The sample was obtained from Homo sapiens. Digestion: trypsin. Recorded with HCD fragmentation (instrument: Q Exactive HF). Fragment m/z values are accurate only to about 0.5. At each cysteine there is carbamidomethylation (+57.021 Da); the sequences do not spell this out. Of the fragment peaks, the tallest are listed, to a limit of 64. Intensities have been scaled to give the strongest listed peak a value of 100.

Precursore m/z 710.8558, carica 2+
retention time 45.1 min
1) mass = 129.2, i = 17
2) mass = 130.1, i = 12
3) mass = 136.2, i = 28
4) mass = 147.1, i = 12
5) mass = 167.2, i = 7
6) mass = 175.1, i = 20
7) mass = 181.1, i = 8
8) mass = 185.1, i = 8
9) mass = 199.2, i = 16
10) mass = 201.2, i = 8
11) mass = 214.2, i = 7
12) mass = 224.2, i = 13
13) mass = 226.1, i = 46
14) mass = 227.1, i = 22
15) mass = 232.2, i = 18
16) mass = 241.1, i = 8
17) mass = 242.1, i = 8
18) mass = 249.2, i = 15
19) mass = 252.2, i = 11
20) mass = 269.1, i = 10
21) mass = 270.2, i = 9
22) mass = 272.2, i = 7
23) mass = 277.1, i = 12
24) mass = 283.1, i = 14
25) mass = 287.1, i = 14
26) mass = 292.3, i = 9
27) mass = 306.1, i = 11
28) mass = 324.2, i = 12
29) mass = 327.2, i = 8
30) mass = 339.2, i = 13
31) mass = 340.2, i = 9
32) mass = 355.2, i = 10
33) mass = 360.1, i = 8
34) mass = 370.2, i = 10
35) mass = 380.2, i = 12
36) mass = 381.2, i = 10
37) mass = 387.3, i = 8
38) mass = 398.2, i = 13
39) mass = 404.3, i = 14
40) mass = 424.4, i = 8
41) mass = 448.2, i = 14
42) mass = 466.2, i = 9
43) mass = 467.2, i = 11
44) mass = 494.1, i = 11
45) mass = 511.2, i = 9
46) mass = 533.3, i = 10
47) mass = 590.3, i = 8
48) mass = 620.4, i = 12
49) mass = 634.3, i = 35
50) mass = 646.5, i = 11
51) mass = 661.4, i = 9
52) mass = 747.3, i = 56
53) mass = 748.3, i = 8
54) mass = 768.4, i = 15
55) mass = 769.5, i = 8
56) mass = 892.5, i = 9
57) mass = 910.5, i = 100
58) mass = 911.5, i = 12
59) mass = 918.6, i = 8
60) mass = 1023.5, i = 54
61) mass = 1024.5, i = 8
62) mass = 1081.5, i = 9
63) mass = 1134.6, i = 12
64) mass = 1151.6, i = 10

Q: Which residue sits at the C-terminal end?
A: R (arginine).

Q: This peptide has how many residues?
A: Number of residues: 12.

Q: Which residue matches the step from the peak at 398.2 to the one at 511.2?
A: Between the peaks lies a gap of 113.0, matching leucine or isoleucine (L/I), for which the residue mass is 113.1.

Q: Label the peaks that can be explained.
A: 136.2 = immonium Y | 175.1 = y1 | 252.2 = b3-H2O | 370.2 = a4 | 380.2 = b4-H2O | 387.3 = y3-NH3 | 398.2 = b4 | 404.3 = y3 | 494.1 = b5-NH3 | 511.2 = b5 | 533.3 = y4 | 634.3 = y5 | 747.3 = y6 | 748.3 = y6 13C | 910.5 = y7 | 911.5 = y7 13C | 1023.5 = y8 | 1024.5 = y8 13C | 1134.6 = y9-NH3 | 1151.6 = y9

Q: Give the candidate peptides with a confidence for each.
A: DGPQLYITEQTR [very high, 99%]